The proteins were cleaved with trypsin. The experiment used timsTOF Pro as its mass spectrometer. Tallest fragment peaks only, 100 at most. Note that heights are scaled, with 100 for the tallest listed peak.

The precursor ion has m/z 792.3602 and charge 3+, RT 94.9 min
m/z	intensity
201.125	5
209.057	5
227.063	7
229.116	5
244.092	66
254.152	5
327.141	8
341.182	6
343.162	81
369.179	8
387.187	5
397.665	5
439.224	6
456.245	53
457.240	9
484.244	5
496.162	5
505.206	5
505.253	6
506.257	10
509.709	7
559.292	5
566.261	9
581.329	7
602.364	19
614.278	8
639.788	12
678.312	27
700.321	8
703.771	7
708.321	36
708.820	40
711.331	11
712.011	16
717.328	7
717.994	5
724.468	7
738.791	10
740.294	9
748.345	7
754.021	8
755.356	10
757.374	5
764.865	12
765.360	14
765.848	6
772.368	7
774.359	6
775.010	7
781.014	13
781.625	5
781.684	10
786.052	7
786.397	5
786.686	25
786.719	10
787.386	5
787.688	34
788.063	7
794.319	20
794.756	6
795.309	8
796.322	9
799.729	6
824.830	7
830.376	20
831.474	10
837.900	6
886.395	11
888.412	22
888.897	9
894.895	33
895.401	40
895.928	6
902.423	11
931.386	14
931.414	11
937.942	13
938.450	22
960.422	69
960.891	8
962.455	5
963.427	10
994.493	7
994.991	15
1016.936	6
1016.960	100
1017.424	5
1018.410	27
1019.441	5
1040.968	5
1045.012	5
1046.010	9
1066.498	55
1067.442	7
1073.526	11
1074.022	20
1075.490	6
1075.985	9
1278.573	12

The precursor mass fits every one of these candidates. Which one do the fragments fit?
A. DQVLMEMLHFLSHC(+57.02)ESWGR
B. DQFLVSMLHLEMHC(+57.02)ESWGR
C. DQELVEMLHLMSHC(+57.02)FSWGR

Select A (DQVLMEMLHFLSHC(+57.02)ESWGR).

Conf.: 99%
Peak labels: {"1016.96": "y16++", "343.16": "b3+", "960.42": "y15++", "244.09": "b2+", "1066.50": "y17++", "456.25": "b4+", "895.40": "y14++ iso1", "708.82": "y11++ iso1", "708.32": "y11++", "894.90": "y14++", "678.31": "y16+++", "1018.41": "y8+", "786.69": "prec-NH3+++", "794.32": "y6+", "830.38": "y13++", "765.36": "y12++ iso1", "931.39": "y7+", "764.87": "y12++", "1278.57": "y10+", "639.79": "y10++", "886.40": "y14-NH3++", "711.33": "y17+++", "566.26": "y9++", "754.02": "y18+++", "614.28": "b10-NH3++", "509.71": "y8++", "227.06": "b2-NH3+", "505.25": "y4+", "439.22": "b4-NH3+", "201.13": "LS internal", "397.67": "y6++"}